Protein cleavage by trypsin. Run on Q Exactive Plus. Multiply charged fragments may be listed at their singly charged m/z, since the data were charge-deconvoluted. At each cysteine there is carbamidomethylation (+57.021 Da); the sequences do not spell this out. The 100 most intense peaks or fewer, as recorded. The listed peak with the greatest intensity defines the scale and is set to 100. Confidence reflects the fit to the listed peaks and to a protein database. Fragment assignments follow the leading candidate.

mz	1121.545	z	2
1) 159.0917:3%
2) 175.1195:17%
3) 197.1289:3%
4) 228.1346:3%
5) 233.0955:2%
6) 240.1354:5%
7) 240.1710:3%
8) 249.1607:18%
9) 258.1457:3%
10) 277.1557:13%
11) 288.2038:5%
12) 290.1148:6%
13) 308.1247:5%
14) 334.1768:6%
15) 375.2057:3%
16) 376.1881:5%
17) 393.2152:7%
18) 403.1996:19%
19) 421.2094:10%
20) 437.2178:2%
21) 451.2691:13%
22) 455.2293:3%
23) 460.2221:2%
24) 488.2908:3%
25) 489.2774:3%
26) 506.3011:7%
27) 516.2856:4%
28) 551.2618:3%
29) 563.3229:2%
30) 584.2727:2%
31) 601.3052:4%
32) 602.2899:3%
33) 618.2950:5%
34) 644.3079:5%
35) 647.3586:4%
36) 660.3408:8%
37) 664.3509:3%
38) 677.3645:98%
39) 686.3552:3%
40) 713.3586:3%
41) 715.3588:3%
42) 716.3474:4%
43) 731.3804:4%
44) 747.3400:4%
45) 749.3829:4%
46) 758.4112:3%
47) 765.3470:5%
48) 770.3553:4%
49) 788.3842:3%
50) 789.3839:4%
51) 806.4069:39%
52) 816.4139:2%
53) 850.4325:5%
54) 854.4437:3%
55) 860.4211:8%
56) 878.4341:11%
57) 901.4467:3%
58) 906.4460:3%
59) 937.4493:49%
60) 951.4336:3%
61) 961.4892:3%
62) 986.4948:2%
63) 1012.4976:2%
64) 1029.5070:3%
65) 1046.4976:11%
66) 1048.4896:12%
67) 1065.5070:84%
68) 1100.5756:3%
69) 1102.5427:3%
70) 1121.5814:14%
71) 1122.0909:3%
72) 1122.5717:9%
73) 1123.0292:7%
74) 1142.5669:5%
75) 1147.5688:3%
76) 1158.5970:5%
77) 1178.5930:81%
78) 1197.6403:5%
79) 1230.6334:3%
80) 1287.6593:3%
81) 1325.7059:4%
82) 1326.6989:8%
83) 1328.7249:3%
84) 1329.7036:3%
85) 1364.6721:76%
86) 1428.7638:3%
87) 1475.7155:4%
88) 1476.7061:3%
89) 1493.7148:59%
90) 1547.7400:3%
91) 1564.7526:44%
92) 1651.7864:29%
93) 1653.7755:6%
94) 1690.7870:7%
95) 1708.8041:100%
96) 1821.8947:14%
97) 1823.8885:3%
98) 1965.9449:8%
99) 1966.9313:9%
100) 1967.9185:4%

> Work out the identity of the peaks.
Imm-W at 159.0917 | y1 at 175.1195 | internal GSL-H2O at 240.1354 | a2 at 249.1607 | internal GSL at 258.1457 | b2 at 277.1557 | y2 at 288.2038 | internal YGS-H2O at 290.1148 | internal YGS at 308.1247 | b3 at 334.1768 | a4 at 393.2152 | b4-H2O at 403.1996 | b4 at 421.2094 | y3 at 451.2691 | b5-H2O at 516.2856 | b7-H2O at 660.3408 | y5 at 677.3645 | b8-H2O at 731.3804 | b8 at 749.3829 | y6-NH3 at 789.3839 | y6 at 806.4069 | a9 at 850.4325 | b9-H2O at 860.4211 | b9 at 878.4341 | y7 at 937.4493 | b10-H2O at 1046.4976 | y8-NH3 at 1048.4896 | y8 at 1065.5070 | y9 at 1178.5930 | y10 at 1364.6721 | y11-H2O at 1475.7155 | y11-H2O+i at 1476.7061 | y11 at 1493.7148 | y12 at 1564.7526 | y13 at 1651.7864 | y14-H2O at 1690.7870 | y14 at 1708.8041 | y15 at 1821.8947 | y17 at 1965.9449

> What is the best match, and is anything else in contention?
IYGSLGSAEWLQMEPEYLR
Estimated confidence: 99%

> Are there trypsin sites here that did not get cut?
Missed sites: 0.

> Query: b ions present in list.
b2, b3, b4, b8 and b9.

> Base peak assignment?
m/z 1708.8041: y14, the last 14 residues (GSAEWLQMEPEYLR), charge 1+.

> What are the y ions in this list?
y1, y2, y3, y5, y6, y7, y8, y9, y10, y11, y12, y13, y14, y15 and y17.